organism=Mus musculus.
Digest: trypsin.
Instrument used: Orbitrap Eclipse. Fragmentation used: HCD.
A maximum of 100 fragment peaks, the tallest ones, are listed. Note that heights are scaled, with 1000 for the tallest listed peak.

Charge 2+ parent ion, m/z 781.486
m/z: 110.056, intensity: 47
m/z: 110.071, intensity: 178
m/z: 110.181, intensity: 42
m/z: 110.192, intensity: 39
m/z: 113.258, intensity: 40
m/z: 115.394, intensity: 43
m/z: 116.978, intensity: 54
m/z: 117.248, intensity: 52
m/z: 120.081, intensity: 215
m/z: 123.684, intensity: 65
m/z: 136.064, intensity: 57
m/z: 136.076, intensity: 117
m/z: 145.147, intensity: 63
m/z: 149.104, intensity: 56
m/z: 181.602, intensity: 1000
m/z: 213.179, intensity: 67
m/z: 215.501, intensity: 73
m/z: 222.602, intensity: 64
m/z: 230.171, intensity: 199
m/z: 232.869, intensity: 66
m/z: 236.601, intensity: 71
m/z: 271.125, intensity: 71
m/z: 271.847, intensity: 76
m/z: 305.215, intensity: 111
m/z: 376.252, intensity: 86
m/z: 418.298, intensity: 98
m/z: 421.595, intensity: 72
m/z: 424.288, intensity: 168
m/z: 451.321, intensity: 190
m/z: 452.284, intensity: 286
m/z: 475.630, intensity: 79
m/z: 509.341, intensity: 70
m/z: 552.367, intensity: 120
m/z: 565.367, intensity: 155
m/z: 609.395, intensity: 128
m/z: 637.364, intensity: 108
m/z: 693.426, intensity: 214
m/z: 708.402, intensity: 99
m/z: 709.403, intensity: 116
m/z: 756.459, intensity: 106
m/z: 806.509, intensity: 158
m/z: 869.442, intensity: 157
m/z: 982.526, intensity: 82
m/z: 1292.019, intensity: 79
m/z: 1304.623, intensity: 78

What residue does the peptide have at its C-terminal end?
That is lysine (K).

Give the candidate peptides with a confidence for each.
#1 [TMTpro]-FLQLFGTK[TMTpro] [near certain, 99%]

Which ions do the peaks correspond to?
120.081 (imm F) | 305.215 (cleaved tag) | 424.288 (a1) | 451.321 (y1) | 452.284 (b1) | 552.367 (y2) | 565.367 (b2) | 609.395 (y3) | 693.426 (b3) | 756.459 (y4) | 806.509 (b4)

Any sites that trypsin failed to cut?
Missed sites: 0.

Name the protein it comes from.
E3 ubiquitin-protein ligase TRIM47 (Trim47, Q8C0E3), residues 443 to 450.

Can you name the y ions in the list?
y1, y2, y3 and y4.

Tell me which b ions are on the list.
b1, b2, b3 and b4.